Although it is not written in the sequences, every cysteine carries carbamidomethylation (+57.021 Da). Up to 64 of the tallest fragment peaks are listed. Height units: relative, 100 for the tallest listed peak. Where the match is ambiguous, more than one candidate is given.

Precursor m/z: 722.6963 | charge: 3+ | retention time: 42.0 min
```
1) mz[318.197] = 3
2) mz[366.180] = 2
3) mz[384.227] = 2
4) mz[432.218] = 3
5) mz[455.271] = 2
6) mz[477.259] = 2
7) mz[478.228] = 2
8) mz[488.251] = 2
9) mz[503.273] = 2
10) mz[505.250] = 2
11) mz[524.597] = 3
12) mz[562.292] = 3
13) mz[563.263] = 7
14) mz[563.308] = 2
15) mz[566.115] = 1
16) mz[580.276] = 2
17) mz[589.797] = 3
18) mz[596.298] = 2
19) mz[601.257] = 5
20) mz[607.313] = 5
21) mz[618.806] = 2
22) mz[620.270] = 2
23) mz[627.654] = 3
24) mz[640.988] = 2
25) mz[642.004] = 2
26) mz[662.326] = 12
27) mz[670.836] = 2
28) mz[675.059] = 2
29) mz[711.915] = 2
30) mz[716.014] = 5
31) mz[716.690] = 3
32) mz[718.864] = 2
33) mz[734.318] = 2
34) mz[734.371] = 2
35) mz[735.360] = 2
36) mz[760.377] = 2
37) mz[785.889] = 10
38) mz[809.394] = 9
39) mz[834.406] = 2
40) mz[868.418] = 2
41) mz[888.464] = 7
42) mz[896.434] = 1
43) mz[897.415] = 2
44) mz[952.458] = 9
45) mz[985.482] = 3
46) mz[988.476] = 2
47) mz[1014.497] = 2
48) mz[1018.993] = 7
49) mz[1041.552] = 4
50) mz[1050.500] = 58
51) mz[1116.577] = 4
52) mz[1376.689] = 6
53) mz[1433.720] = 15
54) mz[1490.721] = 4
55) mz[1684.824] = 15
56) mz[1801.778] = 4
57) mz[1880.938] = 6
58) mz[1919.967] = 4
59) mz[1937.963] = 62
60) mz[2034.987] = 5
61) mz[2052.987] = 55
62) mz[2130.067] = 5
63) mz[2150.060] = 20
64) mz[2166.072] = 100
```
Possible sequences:
1. IDGPVNHGPTKPGSFVMDAAR, 0.99
PTMs: none | Monoisotopic mass: 2165.0688 Da | Precursor mass error: -0.8 ppm | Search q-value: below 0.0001
Interpreted peaks: 432.218 y4 | 488.251 int PGSFV | 505.250 int PVNHG | 563.263 y5 | 589.797 y11^2 | 596.298 b6 | 607.313 b12^2 | 627.654 y18^3 | 662.326 y6 | 670.836 b14-17^2 | 716.690 prec-18^3 | 785.889 y15^2 | 809.394 y7 | 834.406 y16-17^2 | 896.434 y8 | 952.458 b19-17^2 | 988.476 b10 | 1050.500 y10 | 1116.577 b11 | 1376.689 y13 | 1433.720 y14 | 1684.824 y16 | 1880.938 y18 | 1919.967 y19-18 | 1937.963 y19 | 2034.987 y20-18 | 2052.987 y20 | 2166.072 prec

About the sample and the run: Protease for the digest: trypsin. Which instrument? timsTOF Pro.